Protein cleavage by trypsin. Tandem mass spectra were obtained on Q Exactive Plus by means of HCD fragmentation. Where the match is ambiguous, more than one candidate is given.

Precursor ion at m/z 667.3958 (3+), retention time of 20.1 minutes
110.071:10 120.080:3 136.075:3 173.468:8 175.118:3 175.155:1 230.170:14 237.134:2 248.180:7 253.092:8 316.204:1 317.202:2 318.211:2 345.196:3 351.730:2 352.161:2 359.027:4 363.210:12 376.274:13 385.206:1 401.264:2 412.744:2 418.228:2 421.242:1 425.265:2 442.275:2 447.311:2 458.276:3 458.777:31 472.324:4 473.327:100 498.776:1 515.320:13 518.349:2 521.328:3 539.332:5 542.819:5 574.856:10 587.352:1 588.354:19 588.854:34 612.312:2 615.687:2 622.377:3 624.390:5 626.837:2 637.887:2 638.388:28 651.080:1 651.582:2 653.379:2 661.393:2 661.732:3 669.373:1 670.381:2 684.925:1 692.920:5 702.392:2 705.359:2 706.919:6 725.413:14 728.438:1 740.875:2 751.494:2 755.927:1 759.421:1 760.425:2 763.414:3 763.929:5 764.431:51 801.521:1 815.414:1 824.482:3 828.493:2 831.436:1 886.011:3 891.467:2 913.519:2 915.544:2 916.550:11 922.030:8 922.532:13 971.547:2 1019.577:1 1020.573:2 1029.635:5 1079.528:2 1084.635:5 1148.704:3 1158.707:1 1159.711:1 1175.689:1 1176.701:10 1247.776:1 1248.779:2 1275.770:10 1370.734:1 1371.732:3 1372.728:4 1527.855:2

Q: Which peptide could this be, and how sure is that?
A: [TMT6plex]-DK[TMT6plex]VDLFVHDPK[TMT6plex]
Confidence in the match: very high, 99%

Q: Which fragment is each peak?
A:
- 473.327: y2+
- 764.431: b9++
- 588.854: b6++
- 458.777: b4++
- 638.388: b7++
- 588.354: y3+
- 725.413: y4+
- 230.170: whole tag
- 376.274: y1+
- 515.320: b5++
- 363.210: y4++
- 916.550: b4+
- 1275.770: b7+
- 1176.701: b6+
- 110.071: immonium H
- 253.092: HD internal
- 706.919: b8++
- 1029.635: b5+
- 1084.635: y7+
- 542.819: y7++
- 120.080: immonium F
- 661.732: precursor-H2O+++ isotope
- 824.482: y5+
- 1148.704: a6+
- 345.196: b1+
- 971.547: y6+
- 412.744: y5++
- 828.493: y10++
- 352.161: VHD internal
- 661.393: precursor-H2O+++
- 351.730: b2++
- 1248.779: a7+ isotope
- 237.134: VH internal
- 1527.855: b9+
- 317.202: a1+
- 401.264: b3++
- 801.521: b3+
- 1247.776: a7+

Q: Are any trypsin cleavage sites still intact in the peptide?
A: Missed after K2; count 1.

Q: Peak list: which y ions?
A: y1, y2, y3, y4, y5, y6, y7 and y10.